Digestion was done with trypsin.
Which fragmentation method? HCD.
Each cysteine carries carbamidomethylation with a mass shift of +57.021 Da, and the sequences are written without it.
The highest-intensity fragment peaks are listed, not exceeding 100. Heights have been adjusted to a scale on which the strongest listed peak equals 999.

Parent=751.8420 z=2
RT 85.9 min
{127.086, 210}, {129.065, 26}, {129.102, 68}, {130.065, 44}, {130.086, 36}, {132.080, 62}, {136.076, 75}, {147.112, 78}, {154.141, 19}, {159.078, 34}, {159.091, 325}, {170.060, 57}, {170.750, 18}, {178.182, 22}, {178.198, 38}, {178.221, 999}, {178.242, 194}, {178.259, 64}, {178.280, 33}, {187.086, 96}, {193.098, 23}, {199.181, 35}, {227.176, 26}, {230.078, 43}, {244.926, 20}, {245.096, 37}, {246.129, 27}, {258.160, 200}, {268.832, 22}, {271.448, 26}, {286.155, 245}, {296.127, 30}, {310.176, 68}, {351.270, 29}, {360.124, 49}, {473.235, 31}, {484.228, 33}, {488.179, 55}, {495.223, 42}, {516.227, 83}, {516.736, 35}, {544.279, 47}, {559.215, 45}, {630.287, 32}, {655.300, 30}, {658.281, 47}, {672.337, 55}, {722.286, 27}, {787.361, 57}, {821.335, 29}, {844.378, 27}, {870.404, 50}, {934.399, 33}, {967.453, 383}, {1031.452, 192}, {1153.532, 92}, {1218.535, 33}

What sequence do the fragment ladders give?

A precursor at m/z 751.8420 with charge 2+ means a neutral mass of 1501.669 Da.

In the y series, reading runs from the C-terminus and begins at water plus a proton (19.018):
y1 147.112: +128.094 = K
y2 310.176: +163.064 = Y
y3 473.235: +163.059 = Y
y4 544.279: +71.044 = A
y5 672.337: +128.058 = Q
y6 787.361: +115.024 = D
y7 934.399: +147.038 = M(+15.99)
y8 1031.452: +97.053 = P
Last y ion to MH+: 471.22 = a gap of unknown composition

These singly charged ions give only part of the sequence: {471.22}PM[Oxidation]DQAYYK.

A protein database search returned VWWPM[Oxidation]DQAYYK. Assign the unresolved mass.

471.22 = VWW (calculated 471.227)
The peptide's calculated mass is 1501.670 Da.

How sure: 0.99
Matched peaks:
y8-CH4SO	967.453
imm W	159.091
b2	286.155
a2	258.160
y8	1031.452
y9-CH4SO	1153.532
y8(2+)	516.227
y1	147.112
imm Y	136.076
y1-H2O	129.102
y2	310.176
y6	787.361
y5	672.337
PM[Oxidation]DQ internal	488.179
y7-CH4SO	870.404
PM[Oxidation]D internal	360.124
y4	544.279
PM[Oxidation]DQA internal	559.215
y1-NH3	130.086
y7	934.399
y8-CH4SO(2+)	484.228
y3	473.235
y5-NH3	655.300
PM[Oxidation]DQAY internal	722.286